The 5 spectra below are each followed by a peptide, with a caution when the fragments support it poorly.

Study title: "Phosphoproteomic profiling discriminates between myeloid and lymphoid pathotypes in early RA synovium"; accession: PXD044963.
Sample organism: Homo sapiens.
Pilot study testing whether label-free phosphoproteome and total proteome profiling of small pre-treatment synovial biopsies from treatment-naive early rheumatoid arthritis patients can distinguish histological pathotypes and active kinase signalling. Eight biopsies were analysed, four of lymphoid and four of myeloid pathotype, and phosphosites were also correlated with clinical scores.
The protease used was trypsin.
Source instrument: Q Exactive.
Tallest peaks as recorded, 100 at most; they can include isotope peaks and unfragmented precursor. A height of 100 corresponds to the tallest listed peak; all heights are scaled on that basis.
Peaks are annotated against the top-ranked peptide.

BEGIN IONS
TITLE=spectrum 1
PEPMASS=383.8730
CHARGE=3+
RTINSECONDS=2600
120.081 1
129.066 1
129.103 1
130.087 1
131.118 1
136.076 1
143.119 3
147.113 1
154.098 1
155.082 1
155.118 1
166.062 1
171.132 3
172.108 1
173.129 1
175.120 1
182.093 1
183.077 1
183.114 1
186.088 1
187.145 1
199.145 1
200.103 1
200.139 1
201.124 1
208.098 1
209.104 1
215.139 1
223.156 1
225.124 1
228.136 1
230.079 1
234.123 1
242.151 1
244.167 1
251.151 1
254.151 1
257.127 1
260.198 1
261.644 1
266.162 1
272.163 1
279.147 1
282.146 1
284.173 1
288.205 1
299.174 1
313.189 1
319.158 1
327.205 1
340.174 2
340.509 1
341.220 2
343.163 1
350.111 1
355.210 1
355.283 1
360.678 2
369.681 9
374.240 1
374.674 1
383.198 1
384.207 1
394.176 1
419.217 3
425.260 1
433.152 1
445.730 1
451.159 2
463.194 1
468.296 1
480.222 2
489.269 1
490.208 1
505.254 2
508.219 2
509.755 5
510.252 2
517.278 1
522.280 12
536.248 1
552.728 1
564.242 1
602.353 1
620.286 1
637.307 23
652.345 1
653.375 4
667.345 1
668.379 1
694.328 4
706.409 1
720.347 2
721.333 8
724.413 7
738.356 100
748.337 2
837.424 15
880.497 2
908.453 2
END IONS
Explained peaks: 172.108 = internal QA-28, 173.129 = internal VT-28, 175.120 = y1, 183.114 = internal VT-18, 200.103 = internal QA, 201.124 = internal VT, 223.156 = internal HI-28, 225.124 = b2-17, 242.151 = b2, 251.151 = internal HI, 254.151 = internal AVT-18, 261.644 = y4^2+, 272.163 = internal AVT, 288.205 = y2, 299.174 = internal QAV, 313.189 = b3, 319.158 = y5^2+, 350.111 = internal DD(-18.01)H, 360.678 = y6-18^2+, 369.681 = y6^2+, 419.217 = y7^2+, 425.260 = y3, 445.730 = y8-18^2+, 451.159 = internal TDD(-18.01)H, 463.194 = internal DD(-18.01)HI, 505.254 = y4-17, 509.755 = y9-18^2+, 510.252 = y9-18^2+ isotope, 522.280 = y4, 620.286 = y5-17, 637.307 = y5, 720.347 = y6-18, 721.333 = y6-17, 738.356 = y6, 837.424 = y7, 908.453 = y8
Proposed peptides:
1. LQAVTDD(-18.01)HIR	very likely
Theoretical neutral mass: 1148.5938 Da | Measured neutral mass: 1148.597 Da | Stretches of unproven order: L1-Q2

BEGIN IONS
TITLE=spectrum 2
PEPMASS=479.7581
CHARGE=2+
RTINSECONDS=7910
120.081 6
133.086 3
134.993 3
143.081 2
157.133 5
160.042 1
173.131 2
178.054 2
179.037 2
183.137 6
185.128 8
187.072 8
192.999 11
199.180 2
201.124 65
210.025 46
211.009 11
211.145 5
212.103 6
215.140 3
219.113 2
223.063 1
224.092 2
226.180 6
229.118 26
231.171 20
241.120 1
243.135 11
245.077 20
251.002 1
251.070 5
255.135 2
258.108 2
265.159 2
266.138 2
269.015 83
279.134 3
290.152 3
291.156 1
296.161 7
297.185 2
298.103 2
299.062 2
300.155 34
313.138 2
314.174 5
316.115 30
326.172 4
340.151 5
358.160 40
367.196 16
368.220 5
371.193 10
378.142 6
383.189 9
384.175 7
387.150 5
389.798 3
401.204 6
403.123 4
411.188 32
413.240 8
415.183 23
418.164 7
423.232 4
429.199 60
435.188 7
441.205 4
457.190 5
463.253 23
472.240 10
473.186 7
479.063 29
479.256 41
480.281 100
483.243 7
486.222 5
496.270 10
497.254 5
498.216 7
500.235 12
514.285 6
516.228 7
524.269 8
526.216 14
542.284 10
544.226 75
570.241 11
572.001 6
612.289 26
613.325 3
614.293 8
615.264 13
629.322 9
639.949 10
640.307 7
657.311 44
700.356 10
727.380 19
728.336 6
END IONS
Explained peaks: 201.124 = a2, 229.118 = b2, 231.171 = y2, 296.161 = internal ELA-18, 298.103 = internal ADE-18, 300.155 = b3, 314.174 = internal ELA, 316.115 = internal ADE, 340.151 = internal DEL-18, 358.160 = internal DEL, 415.183 = b4, 429.199 = internal LADE, 516.228 = a5, 526.216 = b5-18, 544.226 = b5, 657.311 = b6
Proposed peptides:
1. DLADELALV	near certain
Theoretical neutral mass: 957.5019 Da | Measured neutral mass: 957.502 Da | Peptide ends: one end was not made by the enzyme | Stretches of unproven order: D1-L2, L8-V9

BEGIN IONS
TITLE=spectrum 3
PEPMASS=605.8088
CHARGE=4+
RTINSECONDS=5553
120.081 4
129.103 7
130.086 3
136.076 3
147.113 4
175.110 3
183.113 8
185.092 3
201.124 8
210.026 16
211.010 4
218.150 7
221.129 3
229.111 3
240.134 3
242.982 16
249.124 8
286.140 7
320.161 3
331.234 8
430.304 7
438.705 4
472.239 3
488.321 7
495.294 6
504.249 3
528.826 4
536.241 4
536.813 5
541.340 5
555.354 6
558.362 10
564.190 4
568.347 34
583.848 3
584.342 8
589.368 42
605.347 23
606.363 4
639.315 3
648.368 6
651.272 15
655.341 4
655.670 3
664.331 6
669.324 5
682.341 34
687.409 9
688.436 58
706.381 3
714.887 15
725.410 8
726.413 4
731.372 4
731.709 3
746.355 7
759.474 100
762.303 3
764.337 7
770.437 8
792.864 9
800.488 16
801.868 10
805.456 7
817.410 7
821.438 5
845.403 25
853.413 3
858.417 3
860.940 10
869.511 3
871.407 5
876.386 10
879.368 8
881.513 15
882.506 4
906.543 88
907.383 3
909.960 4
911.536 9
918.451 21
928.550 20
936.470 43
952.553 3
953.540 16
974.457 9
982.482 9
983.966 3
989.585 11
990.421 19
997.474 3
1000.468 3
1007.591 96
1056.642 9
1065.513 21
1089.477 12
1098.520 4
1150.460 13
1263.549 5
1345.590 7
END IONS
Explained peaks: 129.103 = y1-18, 130.086 = y1-17, 136.076 = Y immonium, 147.113 = y1, 201.124 = a2, 218.150 = y2, 331.234 = y3, 430.304 = y4, 472.239 = internal DLKD, 528.826 = y9^2+, 541.340 = y5-17, 558.362 = y5, 584.342 = y10-18^2+, 648.368 = y11-18^2+, 655.341 = y16^3+, 655.670 = y16^3+ isotope, 682.341 = b6-18, 687.409 = y6, 706.381 = y12-17^2+, 714.887 = y12^2+, 731.372 = y18^3+, 731.709 = y18^3+ isotope, 800.488 = y7, 801.868 = b13-18^2+, 845.403 = b7-18, 858.417 = b14-18^2+, 860.940 = y14^2+, 918.451 = y15^2+, 928.550 = y8, 974.457 = b8-18, 1056.642 = y9, 1089.477 = b9-18
Proposed peptides:
1. EVDLKDYEDQQ(+0.98)KQLEQVIAK	toss-up
2. EVDLKDYEDQ(+0.98)QKQLEQVIAK	toss-up
The doubt is over which residue is modified.
Measured neutral mass: 2419.206 Da

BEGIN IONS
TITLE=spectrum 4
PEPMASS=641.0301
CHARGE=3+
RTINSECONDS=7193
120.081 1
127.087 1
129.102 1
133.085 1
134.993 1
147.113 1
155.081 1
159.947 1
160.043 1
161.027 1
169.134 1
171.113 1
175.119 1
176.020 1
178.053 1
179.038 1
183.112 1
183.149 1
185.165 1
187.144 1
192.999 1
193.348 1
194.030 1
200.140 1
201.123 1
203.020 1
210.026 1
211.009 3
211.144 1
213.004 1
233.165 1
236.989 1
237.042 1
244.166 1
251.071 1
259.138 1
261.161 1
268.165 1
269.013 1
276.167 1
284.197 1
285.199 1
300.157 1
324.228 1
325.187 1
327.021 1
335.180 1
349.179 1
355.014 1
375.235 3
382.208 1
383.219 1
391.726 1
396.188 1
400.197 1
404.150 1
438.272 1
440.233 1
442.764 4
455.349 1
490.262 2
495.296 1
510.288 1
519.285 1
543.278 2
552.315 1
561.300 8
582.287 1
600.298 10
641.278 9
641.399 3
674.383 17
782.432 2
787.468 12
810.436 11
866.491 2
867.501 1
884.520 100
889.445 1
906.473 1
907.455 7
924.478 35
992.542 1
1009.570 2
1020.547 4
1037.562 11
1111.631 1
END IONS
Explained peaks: 127.087 = internal GP-28, 155.081 = internal GP, 171.113 = internal GL, 175.119 = y1, 183.112 = internal VT-18, 183.149 = internal PL-28, 201.123 = internal VT, 211.144 = internal PL, 259.138 = y2-17, 268.165 = internal LGP, 276.167 = y2, 300.157 = internal LAD, 324.228 = internal IPL, 325.187 = internal PLN, 349.179 = b7^2+, 375.235 = y3, 382.208 = internal GPLN, 438.272 = internal PLNI, 442.764 = y8^2+, 490.262 = y4, 519.285 = b10^2+, 543.278 = b5, 561.300 = y5, 582.287 = b6-18, 600.298 = b6, 674.383 = y6, 787.468 = y7, 810.436 = b8, 884.520 = y8, 906.473 = b9-18, 907.455 = b9-17, 924.478 = b9, 1009.570 = a10, 1037.562 = b10
Proposed peptides:
1. K(+58.01)EGGLGPLNIPLLADVTR	likely
Measured neutral mass: 1920.068 Da

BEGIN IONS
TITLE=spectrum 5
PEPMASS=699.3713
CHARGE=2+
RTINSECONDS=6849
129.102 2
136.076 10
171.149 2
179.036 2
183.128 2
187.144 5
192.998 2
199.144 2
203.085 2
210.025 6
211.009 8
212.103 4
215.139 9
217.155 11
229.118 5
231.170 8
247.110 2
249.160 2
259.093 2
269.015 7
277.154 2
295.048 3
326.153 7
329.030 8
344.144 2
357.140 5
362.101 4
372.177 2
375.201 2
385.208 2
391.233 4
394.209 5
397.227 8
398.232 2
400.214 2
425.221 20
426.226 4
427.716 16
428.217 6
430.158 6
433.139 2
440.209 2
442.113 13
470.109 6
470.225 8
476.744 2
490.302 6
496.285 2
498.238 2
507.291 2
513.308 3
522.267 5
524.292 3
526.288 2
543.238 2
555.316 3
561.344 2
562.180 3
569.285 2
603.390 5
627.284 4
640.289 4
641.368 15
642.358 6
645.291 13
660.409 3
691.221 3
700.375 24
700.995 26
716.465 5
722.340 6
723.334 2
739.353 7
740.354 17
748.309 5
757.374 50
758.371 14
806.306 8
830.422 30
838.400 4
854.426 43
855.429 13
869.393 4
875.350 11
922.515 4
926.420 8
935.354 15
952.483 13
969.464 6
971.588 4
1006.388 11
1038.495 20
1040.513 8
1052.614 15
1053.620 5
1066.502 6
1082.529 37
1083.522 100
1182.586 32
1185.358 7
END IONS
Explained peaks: 187.144 = a2, 199.144 = y2-18, 215.139 = b2, 217.155 = y2, 326.153 = internal PPM, 425.221 = internal PPMV, 426.226 = internal PPMV isotope, 428.217 = internal INAE, 430.158 = internal NAED, 496.285 = b5-17, 513.308 = b5, 524.292 = internal PPMVV, 641.368 = y6, 739.353 = b7-18, 740.354 = b7-17, 757.374 = b7, 758.371 = b7 isotope, 854.426 = b8, 855.429 = b8 isotope, 1082.529 = b10
Proposed peptides:
1. TLINAEDPPMVVV	near certain
Theoretical neutral mass: 1396.7272 Da | Measured neutral mass: 1396.728 Da | Peptide ends: one end was not made by the enzyme | Stretches of unproven order: T1-L2, I3-A5, E6-D7, P9-M10